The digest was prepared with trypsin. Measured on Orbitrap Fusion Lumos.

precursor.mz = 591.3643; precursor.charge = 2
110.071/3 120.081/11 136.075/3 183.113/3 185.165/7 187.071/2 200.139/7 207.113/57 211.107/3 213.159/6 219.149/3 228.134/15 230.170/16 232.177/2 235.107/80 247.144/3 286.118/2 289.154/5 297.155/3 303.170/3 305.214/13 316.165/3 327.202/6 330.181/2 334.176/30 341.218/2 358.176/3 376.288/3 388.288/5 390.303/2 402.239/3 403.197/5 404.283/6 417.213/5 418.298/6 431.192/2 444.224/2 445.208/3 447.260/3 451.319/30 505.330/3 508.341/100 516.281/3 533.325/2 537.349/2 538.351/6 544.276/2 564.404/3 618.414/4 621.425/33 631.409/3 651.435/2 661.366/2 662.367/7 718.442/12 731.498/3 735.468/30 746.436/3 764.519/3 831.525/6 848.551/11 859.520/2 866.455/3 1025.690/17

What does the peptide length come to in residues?
Number of residues: 8.

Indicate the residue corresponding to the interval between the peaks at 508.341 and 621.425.
The two peaks differ by 113.084; this matches leucine or isoleucine (L/I), residue mass 113.084.

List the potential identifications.
SFVLNLGK(+304.21), high, 99%

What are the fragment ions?
120.081,immonium F
185.165,internal VL-CO
200.139,internal LN-CO
207.113,a2
213.159,internal VL
219.149,internal FV-CO
228.134,internal LN
235.107,b2
247.144,internal FV
305.214,whole tag
316.165,b3-H2O
327.202,internal VLN
334.176,b3
341.218,internal LNL
447.260,b4
451.319,y1
508.341,y2
544.276,b5-NH3
621.425,y3
718.442,y4-NH3
735.468,y4
831.525,y5-NH3
848.551,y5

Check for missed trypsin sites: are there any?
Count: 0.